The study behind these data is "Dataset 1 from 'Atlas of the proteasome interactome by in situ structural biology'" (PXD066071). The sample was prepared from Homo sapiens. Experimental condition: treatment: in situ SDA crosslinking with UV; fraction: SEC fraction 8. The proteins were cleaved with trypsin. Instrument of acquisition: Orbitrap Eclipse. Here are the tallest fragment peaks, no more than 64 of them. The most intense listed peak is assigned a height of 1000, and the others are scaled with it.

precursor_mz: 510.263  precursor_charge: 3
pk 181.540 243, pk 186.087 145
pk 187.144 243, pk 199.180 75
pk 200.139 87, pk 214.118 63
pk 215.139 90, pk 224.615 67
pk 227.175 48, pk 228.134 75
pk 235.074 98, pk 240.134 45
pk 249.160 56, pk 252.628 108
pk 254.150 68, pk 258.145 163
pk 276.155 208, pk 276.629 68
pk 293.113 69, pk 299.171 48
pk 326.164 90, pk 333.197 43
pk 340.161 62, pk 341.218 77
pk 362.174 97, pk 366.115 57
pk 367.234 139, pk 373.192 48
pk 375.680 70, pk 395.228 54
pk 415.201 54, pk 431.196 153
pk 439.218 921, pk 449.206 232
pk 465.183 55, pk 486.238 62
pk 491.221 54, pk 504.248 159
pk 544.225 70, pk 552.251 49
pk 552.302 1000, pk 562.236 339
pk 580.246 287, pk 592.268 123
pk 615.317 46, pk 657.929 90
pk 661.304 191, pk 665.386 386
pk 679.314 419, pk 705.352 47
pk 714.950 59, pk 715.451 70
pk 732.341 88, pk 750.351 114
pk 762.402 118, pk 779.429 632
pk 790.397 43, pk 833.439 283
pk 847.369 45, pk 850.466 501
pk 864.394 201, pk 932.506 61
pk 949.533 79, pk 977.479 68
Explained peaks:
* 276.155 = y2
* 439.218 = y3
* 552.302 = y4
* 665.386 = y5
* 333.197 = y5++
* 779.429 = y6
* 850.466 = y7
* 949.533 = y8
* 215.139 = b2
* 362.174 = b3
* 449.206 = b4
* 580.246 = b5
* 679.314 = b6
* 750.351 = b7
* 864.394 = b8
* 977.479 = b9
* 258.145 = y2-H2O
* 762.402 = y6-NH3
* 833.439 = y7-NH3
* 932.506 = y8-NH3
* 431.196 = b4-H2O
* 562.236 = b5-H2O
* 615.317 = b6-CH4SO
* 661.304 = b6-H2O
* 732.341 = b7-H2O
* 847.369 = b8-NH3
* 187.144 = a2
* 552.251 = a5
* 186.087 = int. AN
* 199.180 = int. LL-CO
* 200.139 = int. NL-CO
* 227.175 = int. LL
* 228.134 = int. NL
* 235.074 = int. M(+15.99)S
* 293.113 = int. YE
* 299.171 = int. ANL
* 341.218 = int. NLL
* 366.115 = int. M(+15.99)SM
* 465.183 = int. M(+15.99)SMV
Proposed sequence: TLM(+15.99)SMVANLLYEK, probability 99%
PTMs: oxidation on M3
Molecular formula: C67H113N15O21S2
Intensity explained: 80%
Backbone bonds with an ion: 10 of 12
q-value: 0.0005
Taxon: Homo sapiens
Measured neutral mass: 1527.767 Da